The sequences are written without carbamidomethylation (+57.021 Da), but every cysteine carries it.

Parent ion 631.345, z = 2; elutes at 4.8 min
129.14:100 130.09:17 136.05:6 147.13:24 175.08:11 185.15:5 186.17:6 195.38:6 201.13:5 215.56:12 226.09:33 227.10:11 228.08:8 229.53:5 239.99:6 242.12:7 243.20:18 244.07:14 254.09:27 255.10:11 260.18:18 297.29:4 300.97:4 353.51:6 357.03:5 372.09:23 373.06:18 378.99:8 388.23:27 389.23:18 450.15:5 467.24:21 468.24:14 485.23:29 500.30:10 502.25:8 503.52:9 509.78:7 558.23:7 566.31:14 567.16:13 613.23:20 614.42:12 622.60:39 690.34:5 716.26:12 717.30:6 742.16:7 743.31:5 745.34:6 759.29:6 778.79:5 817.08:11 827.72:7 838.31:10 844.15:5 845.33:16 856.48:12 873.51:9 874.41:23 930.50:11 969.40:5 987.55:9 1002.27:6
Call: KMEQLEDKIK (firm, 99%)
Bond coverage: 5 of 9
Neutral mass: 1260.675 Da
Order not fixed by the main ion series: K1-E3, L5-E6, K8-I9
Fragment annotation: y1-H2O (129.14) | y1 (147.13) | b2-H2O (242.12) | y2-NH3 or b2-NH3 (243.20) | b2 or y2 (260.18) | b3-NH3 (372.09) | y3 (388.23) | b3 (389.23) | y4-H2O (485.23) | b4-NH3 (500.30) | b5-NH3 (613.23) | prec-H2O 2+ (622.60) | y6 (745.34) | b6 (759.29) | y7-NH3 or b7-H2O (856.48) | y7 (873.51) | b7 (874.41)

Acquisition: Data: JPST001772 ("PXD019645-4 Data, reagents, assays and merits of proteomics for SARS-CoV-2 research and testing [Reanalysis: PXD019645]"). The peptides result from digestion with trypsin. Data acquired on Orbitrap Fusion Lumos. Expect fragment mass errors of up to 0.5 m/z.